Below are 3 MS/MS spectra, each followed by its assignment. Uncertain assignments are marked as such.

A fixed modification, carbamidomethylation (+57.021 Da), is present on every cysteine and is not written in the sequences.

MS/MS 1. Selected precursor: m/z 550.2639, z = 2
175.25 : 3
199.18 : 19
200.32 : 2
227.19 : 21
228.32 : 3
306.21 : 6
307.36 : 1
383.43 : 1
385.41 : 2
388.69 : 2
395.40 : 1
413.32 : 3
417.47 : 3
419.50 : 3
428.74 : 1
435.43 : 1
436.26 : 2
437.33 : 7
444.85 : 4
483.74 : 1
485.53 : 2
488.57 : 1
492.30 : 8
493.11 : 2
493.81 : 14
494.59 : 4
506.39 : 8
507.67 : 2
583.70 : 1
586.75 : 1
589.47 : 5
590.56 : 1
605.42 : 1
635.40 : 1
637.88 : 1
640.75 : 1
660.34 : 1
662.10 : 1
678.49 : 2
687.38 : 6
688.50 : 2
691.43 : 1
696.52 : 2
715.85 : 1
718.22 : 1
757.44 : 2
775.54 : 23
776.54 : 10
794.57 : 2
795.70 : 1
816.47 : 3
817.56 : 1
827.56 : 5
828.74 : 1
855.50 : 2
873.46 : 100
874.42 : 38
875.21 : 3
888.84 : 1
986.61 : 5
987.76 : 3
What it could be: {"ILGET[Phospho]SLMR": 0.90, "ILGETS[Phospho]LMR": 0.05}
Theoretical neutral mass: 1098.5144 Da; Observed mass: 1098.513 Da
Annotation, taking the likeliest candidate: 175.25 is y1, 199.18 is a2, 227.19 is b2, 306.21 is y2, 413.32 is b4, 419.50 is y3, 437.33 is y7^2+, 444.85 is y8-98^2+, 493.81 is y8^2+, 506.39 is y4, 589.47 is y5-98, 590.56 is y5-98 13C, 687.38 is y5, 688.50 is y5 13C, 696.52 is b7-98, 775.54 is y7-98, 776.54 is y7-98 13C, 816.47 is y6, 817.56 is y6 13C, 827.56 is b8-98, 828.74 is b8-98 13C, 873.46 is y7, 874.42 is y7 13C, 986.61 is y8, 987.76 is y8 13C

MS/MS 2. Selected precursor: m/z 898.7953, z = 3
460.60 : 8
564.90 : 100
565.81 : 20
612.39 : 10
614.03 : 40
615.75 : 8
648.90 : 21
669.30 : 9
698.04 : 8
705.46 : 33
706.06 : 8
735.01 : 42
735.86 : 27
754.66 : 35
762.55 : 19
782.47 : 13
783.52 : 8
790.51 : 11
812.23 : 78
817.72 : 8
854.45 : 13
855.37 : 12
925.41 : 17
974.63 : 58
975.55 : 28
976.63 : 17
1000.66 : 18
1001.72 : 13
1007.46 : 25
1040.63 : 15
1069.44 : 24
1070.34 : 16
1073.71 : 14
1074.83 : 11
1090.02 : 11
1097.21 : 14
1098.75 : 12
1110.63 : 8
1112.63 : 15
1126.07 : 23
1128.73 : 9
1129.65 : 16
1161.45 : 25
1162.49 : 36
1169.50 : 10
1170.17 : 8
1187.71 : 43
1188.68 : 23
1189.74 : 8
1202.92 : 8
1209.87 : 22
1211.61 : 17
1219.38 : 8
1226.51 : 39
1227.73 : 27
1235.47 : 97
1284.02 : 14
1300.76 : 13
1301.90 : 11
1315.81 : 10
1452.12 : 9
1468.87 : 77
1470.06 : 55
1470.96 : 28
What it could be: {"KFAIGS[Phospho]AREADPALNVETEIEILK": 0.99}
Theoretical neutral mass: 2693.3677 Da; Observed mass: 2693.364 Da
Annotation: 460.60 is b4, 564.90 is b11-98^2+, 614.03 is b11^2+, 648.90 is b13-98^2+, 698.04 is b13^2+, 705.46 is b14-98^2+, 735.01 is y13^2+, 754.66 is b14^2+, 762.55 is b15-98^2+, 812.23 is b16-98^2+, 925.41 is b17^2+, 974.63 is y8, 975.55 is y8 13C, 1040.63 is b9 or b19^2+, 1073.71 is y9, 1074.83 is y9 13C, 1090.02 is y19^2+, 1097.21 is b20^2+, 1112.63 is b21-98^2+, 1128.73 is b11-98, 1161.45 is b21^2+ or y22-98^2+, 1187.71 is y10, 1188.68 is y10 13C, 1226.51 is b11, 1284.02 is y23^2+, 1300.76 is y11, 1301.90 is y11 13C, 1468.87 is y13, 1470.06 is y13 13C

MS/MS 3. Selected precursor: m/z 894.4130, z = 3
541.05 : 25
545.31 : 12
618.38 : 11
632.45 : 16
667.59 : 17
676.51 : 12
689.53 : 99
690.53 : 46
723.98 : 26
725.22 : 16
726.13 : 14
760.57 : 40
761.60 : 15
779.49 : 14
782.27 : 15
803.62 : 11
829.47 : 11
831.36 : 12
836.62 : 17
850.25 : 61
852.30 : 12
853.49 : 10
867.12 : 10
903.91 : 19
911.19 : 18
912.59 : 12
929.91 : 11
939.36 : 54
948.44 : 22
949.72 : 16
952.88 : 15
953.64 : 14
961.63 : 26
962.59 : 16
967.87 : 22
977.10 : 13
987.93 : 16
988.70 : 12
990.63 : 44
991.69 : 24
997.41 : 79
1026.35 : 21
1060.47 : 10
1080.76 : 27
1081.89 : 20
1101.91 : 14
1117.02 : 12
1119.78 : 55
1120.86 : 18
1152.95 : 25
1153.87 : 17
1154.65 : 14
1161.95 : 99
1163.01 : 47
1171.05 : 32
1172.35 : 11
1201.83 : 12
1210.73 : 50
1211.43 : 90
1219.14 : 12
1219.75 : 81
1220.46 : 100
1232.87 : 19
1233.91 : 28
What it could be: {"KSFSKEELMS[Phospho]SDLEETAGSTSIPK": 0.50, "KSFSKEELMSS[Phospho]DLEETAGSTSIPK": 0.40, "KS[Phospho]FSKEELMSSDLEETAGSTSIPK": 0.05}
Observed mass: 2680.217 Da
Annotation, taking the likeliest candidate: 541.05 is b9^2+, 545.31 is y5, 632.45 is y6, 676.51 is b12-98^2+, 689.53 is y7, 690.53 is y7 13C, 760.57 is y8, 761.60 is y8 13C, 836.62 is b7, 867.12 is y16^2+, 911.19 is b15^2+, 912.59 is b16-98^2+, 949.72 is b8, 961.63 is b16^2+, 990.63 is y10, 991.69 is y10 13C, 997.41 is b17^2+, 1080.76 is b9, 1081.89 is b9 13C, 1119.78 is b20^2+ or y11, 1210.73 is b22-18^2+, 1219.75 is b22^2+, 1233.91 is y22^2+

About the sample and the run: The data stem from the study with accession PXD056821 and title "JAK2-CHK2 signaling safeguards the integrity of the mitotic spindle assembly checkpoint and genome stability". The sample comes from Homo sapiens. The study looks for mitosis-specific phosphorylation sites on checkpoint kinase CHK2. Ectopically expressed myc-CHK2 was immunoprecipitated from HEK293T cells with or without overnight nocodazole mitotic arrest and analysed by LC-MS/MS for phosphosites. Runs cover two CHK2 constructs (CHK2 and a 'KD' variant), each with and without nocodazole. Measurements were performed with LTQ Orbitrap Elite as the instrument. Expect fragment mass errors of up to 0.5 m/z.